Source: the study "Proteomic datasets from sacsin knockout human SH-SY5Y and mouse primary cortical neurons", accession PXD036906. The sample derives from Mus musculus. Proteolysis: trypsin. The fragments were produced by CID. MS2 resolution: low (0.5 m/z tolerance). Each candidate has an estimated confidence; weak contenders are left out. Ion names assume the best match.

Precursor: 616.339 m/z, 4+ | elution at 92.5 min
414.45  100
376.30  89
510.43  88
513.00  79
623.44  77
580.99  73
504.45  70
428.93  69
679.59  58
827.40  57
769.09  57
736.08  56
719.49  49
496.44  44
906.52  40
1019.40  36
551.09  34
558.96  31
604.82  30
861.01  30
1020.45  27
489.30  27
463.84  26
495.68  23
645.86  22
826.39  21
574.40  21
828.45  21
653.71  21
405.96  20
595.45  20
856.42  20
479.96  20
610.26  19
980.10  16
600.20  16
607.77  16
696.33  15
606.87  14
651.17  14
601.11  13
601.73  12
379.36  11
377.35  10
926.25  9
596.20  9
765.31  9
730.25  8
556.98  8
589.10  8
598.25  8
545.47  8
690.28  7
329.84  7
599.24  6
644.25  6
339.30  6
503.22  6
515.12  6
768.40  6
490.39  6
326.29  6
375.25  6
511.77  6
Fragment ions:
326.29  y(3)(2+)
329.84  b(2)(2+)
376.30  y(1)
377.35  y(1) isotope
463.84  y(5)(2+)
504.45  y(2)
645.86  b(8)(2+)
651.17  y(3) or y(8)(2+)
719.49  b(9)(2+)
769.09  b(10)(2+)
826.39  b(11)(2+)
906.52  b(12)(2+)
926.25  y(5)
980.10  b(13)(2+)
Candidates:
1. [TMT6plex]-AK[TMT6plex]PPPPDEFVDC[Carbamidomethyl]FQK[TMT6plex] (99%)
PTMs: a TMT 6/10/11-plex tag on the N-terminus, a TMT 6/10/11-plex tag on K2, carbamidomethylation on C12 and a TMT 6/10/11-plex tag on K15
Backbone bonds with an ion: 8 of 14
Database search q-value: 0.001
Neutral mass: 2461.327 Da
Order not shown by the fragments: A1-K2, P3-E8